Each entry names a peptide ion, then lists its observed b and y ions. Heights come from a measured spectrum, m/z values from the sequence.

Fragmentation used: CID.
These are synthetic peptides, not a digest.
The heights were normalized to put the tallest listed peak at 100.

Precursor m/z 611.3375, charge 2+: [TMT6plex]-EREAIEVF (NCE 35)
265.155 3 y2
358.200 4 b4^2+
359.213 2 b1
414.742 8 b5^2+
479.264 100 b6^2+
515.314 19 b2
528.798 54 b7^2+
644.357 1 b3
715.394 2 b4
828.478 6 b5
863.462 3 y7
957.520 17 b6
1056.589 6 b7

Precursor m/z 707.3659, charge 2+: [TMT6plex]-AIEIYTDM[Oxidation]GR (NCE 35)
232.140 2 y2
298.129 2 y5^2+
301.207 11 b1
379.176 29 y3
414.291 9 b2
494.203 1 y4
543.334 21 b3
557.266 7 y9^2+
595.250 2 y5
656.418 31 b4
758.314 29 y6
819.481 11 b5
871.398 11 y7
920.529 6 b6
1000.440 8 y8
1035.556 100 b7
1113.525 9 y9
1182.591 4 b8
1239.613 3 b9

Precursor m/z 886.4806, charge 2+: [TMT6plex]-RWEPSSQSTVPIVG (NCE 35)
385.245 15 y4
386.271 4 b1
484.313 1 y5
550.788 3 b7^2+
572.351 4 b2
585.361 2 y6
594.304 5 b8^2+
644.828 37 b9^2+
672.393 11 y7
694.362 96 b10^2+
701.393 23 b3
742.888 36 b11^2+
798.446 5 b4
799.430 100 b12^2+
800.451 5 y8
848.965 83 b13^2+
972.510 2 b6
1071.568 6 y11
1100.569 5 b7
1187.601 3 b8
1288.648 6 b9
1386.690 4 y13
1387.717 77 b10
1597.854 2 b12

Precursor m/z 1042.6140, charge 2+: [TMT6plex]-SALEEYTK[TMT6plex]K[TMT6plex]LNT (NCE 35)
317.202 4 b1
388.239 9 b2
501.323 11 b3
581.882 2 y6^2+
630.366 19 b4
663.413 7 y7^2+
690.892 2 b8^2+
704.450 13 y4
727.935 11 y8^2+
759.409 24 b5
792.456 4 y9^2+
848.998 6 y10^2+
869.521 68 b9^2+
884.516 8 y11^2+
922.472 14 b6
926.063 64 b10^2+
983.085 100 b11^2+
1023.520 7 b7
1061.708 11 y5
1162.756 16 y6
1325.819 19 y7
1380.777 11 b8
1454.862 18 y8
1583.905 13 y9
1696.989 8 y10
1768.026 4 y11

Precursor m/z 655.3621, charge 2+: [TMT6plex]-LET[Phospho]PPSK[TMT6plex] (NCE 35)
343.254 9 b1
376.276 30 y1
463.308 37 y2
472.297 19 b2
484.239 2 y6^2+
560.361 100 y3
657.413 3 y4
838.427 4 y5
934.448 2 b6
967.470 3 y6

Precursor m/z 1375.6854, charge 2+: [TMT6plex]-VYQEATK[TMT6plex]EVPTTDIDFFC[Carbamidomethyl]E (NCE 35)
455.159 1 y3
492.302 2 b2
620.361 3 b3
749.403 6 b4
753.932 20 b9^2+
802.458 1 b10^2+
820.440 4 b5
830.339 2 y6
852.982 3 b11^2+
903.506 3 b12^2+
921.488 3 b6
961.020 42 b13^2+
1017.562 11 b14^2+
1066.009 5 y16^2+
1075.075 59 b15^2+
1148.609 29 b16^2+
1222.144 35 b17^2+
1244.514 49 y10
1278.746 10 b7
1302.159 16 b18^2+
1343.582 13 y11
1407.788 31 b8
1472.625 2 y12
1506.857 100 b9
1603.910 1 b10
1704.957 4 b11
1806.005 4 b12
1829.883 4 y13
1921.032 7 b13
1930.931 3 y14

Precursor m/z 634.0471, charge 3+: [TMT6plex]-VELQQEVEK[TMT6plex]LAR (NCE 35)
246.156 5 y2
329.239 16 b1
359.240 64 y3
423.274 5 y5^2+
458.281 48 b2
472.808 93 y6^2+
537.329 7 y7^2+
571.365 36 b3
601.359 8 y8^2+
665.388 11 y9^2+
699.424 46 b4
716.498 10 y4
721.930 66 y10^2+
771.451 39 b9^2+
786.451 67 y11^2+
827.993 64 b10^2+
845.541 15 y5
863.511 100 b11^2+
944.609 10 y6
956.525 33 b6
1055.593 8 b7
1073.652 7 y7
1184.636 18 b8
1201.710 5 y8
1571.895 2 y11

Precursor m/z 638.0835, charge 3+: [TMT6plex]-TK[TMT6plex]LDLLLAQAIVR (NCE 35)
331.218 3 b1
344.742 5 b2^2+
387.271 4 y3
401.284 4 b3^2+
458.309 100 y4
515.339 16 b5^2+
571.881 28 b6^2+
586.367 7 y5
628.423 8 b7^2+
657.404 15 y6
663.942 15 b8^2+
727.971 24 b9^2+
763.490 29 b10^2+
770.488 17 y7
791.516 5 y12^2+
820.032 3 b11^2+
869.566 6 b12^2+
883.572 8 y8
916.587 1 b4
996.656 38 y9
1029.671 1 b5
1111.683 2 y10
1142.755 1 b6

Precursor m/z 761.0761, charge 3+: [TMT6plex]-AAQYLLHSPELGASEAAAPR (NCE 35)
272.172 2 y2
301.207 1 b1
343.209 3 y3
372.244 2 b2
414.246 2 y4
485.283 12 y5
500.303 12 b3
513.800 29 b7^2+
557.316 100 b8^2+
584.801 9 y12^2+
605.843 3 b9^2+
614.326 4 y6
628.318 4 y13^2+
663.366 22 b4
670.364 19 b10^2+
696.847 20 y14^2+
701.358 11 y7
726.906 12 b11^2+
772.395 9 y8
776.450 41 b5
790.935 11 b13^2+
809.931 1 y16^2+
829.416 35 y9
834.451 3 b14^2+
889.534 92 b6
891.463 7 y17^2+
898.973 5 b15^2+
934.491 7 b16^2+
942.500 17 y10
970.010 11 b17^2+
991.010 2 y19^2+
1005.528 12 b18^2+
1026.593 10 b7
1054.055 6 b19^2+
1071.543 7 y11
1113.625 10 b8
1168.596 92 y12
1255.628 31 y13
1392.687 4 y14

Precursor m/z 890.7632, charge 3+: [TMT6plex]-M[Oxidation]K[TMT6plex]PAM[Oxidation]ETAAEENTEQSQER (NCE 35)
519.252 67 y4
589.819 33 b6^2+
647.311 100 y5
675.862 67 b8^2+
711.380 100 b9^2+
775.902 33 b10^2+
776.353 100 y6
840.423 100 b11^2+
991.444 67 y8
1012.489 67 b14^2+
1120.487 100 y9
1248.585 67 b18^2+
1249.529 100 y10
1320.566 67 y11

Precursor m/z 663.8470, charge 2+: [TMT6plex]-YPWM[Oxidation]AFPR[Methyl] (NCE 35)
189.135 2 y1
286.187 6 y2
393.234 92 b1
419.207 2 y6^2+
433.256 4 y3
467.734 4 y7^2+
490.286 5 b2
504.293 6 y4
651.328 6 y5
676.366 3 b3
823.401 3 b4
837.408 5 y6
894.438 11 b5
934.460 100 y7
1041.507 35 b6
1138.559 11 b7

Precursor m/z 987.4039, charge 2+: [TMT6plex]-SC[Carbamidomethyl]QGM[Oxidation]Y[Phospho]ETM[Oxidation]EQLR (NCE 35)
288.203 13 y2
317.202 15 b1
397.197 1 y6^2+
416.262 42 y3
461.719 2 y7^2+
477.233 37 b2
545.304 49 y4
583.233 2 y8^2+
605.291 100 b3
662.313 28 b4
685.262 5 y10^2+
692.340 23 y5
749.291 7 y11^2+
793.387 84 y6
809.348 21 b5
829.306 14 y12^2+
922.430 49 y7
1052.378 21 b6
1165.459 26 y8
1181.421 55 b7
1282.468 19 b8
1312.495 4 y9
1369.516 58 y10
1429.504 10 b9
1558.546 38 b10
1657.606 9 y12
1686.605 13 b11
1799.689 20 b12

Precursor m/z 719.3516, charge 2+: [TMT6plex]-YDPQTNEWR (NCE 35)
361.198 14 y2
393.234 4 b1
508.260 86 b2
705.331 2 y5
733.372 2 b4
834.419 2 b5
930.443 100 y7
948.462 3 b6
1045.470 4 y8
1077.505 20 b7
1263.584 3 b8